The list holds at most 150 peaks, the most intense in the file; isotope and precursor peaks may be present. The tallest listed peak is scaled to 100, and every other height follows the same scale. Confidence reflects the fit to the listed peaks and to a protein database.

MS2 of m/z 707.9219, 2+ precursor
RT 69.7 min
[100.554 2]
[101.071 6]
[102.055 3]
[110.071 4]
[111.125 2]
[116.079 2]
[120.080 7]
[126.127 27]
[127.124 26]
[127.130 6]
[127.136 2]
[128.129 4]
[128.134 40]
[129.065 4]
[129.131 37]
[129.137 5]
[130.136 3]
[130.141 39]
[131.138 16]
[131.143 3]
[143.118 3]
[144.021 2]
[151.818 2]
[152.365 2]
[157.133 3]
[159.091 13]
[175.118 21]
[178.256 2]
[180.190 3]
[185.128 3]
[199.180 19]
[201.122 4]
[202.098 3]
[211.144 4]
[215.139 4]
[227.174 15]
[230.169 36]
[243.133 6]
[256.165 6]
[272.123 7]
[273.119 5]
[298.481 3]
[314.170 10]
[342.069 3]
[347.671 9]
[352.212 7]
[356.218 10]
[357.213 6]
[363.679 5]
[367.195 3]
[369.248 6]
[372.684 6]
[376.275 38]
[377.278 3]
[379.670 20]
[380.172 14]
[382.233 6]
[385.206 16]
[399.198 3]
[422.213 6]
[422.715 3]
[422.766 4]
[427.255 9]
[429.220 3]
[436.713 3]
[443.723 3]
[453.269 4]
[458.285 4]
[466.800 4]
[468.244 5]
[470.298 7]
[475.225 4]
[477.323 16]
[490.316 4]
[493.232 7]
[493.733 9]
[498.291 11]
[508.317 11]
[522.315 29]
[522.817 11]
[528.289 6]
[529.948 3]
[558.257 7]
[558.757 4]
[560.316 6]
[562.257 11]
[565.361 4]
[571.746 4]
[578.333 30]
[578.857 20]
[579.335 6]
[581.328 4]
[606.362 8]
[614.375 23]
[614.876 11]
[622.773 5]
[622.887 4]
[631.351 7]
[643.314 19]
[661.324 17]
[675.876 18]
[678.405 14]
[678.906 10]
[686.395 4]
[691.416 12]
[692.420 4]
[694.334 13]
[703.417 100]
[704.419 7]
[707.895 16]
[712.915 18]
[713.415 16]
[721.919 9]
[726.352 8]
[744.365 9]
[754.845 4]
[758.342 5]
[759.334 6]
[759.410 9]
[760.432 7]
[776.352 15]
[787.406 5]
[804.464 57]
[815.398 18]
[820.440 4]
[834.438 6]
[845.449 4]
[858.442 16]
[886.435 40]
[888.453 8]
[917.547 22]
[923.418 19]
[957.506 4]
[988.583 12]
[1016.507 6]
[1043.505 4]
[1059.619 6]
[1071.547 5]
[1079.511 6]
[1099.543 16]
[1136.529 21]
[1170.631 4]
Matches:
- LLEAAITPETK[+229.1629] 99%
Modifications: a TMT 6/10/11-plex tag on K11 | Chemical formula: C61[13C]4H112N13[15N]O20 | Error: +0.7 ppm | Explained intensity: 42% | Bonds covered: 9 of 10 | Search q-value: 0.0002 | Protein match: Cystathionine gamma-lyase (CTH, A0ABI7Y2U1) | Protein positions: 142-152 | Order taken from the database: none
Fragment ions: immonium E (102.055); reporter (126.127); reporter (127.124); reporter (127.130); reporter (127.136); reporter (128.129); reporter (128.134); reporter (129.131); reporter (129.137); reporter (130.136); reporter (130.141); reporter (131.138); reporter (131.143); a2 (199.180); b2 (227.174); tag ion (230.169); int(AAI) (256.165); int(EAA) (272.123); int(LEA) (314.170); b3 (356.218); int(AAIT) (357.213); y1 (376.275); y1 isotope (377.278); int(LEAA) (385.206); b4 (427.255); a5 (470.298); y2 (477.323); b5 (498.291); y3 (606.362); y4-NH3 (686.395); y4 (703.417); y4 isotope (704.419); y5 (804.464); y6 (917.547); y7 (988.583); y8 (1059.619)

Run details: Species of origin: Felis catus. The digestion used trypsin. Data acquired on Orbitrap Fusion Lumos.